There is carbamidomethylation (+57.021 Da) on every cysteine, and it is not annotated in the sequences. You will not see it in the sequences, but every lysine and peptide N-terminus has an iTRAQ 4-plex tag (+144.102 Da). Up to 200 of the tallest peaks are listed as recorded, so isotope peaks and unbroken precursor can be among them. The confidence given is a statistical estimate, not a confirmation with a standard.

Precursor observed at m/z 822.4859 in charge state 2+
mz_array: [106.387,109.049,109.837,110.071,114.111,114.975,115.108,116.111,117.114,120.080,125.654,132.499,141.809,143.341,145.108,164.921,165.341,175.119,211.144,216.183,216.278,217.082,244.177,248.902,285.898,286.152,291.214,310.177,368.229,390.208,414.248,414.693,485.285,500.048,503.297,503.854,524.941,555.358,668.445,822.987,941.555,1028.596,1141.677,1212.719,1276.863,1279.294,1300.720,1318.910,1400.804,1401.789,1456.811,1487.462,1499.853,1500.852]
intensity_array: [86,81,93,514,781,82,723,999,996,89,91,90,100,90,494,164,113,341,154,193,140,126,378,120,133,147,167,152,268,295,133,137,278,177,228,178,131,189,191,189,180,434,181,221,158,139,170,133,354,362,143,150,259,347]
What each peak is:
ion	m/z
y1	175.12
y5	555.36
y6	668.45
y8	941.56
y9	1028.60
y10	1141.68
y11	1212.72
y13	1400.80
b1	244.18
b4	503.30
y3-17	368.23
b3-18	414.25
b4-18	485.29
a1	216.18
cleaved tag	145.11
tag reporter	114.11
tag reporter	115.11
tag reporter	116.11
tag reporter	117.11
Proposed peptides:
* VSTALSCLLGLPLR, 0.99
Mods: only the fixed ones
Chemical formula: C70[13C]3H130N19[15N]O20S
Explained intensity: 57%
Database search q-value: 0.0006
Organism: Mus musculus

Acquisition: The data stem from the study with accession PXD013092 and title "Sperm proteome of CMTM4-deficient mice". Organism of origin: Mus musculus. The digestion used trypsin. The instrument used was Q Exactive.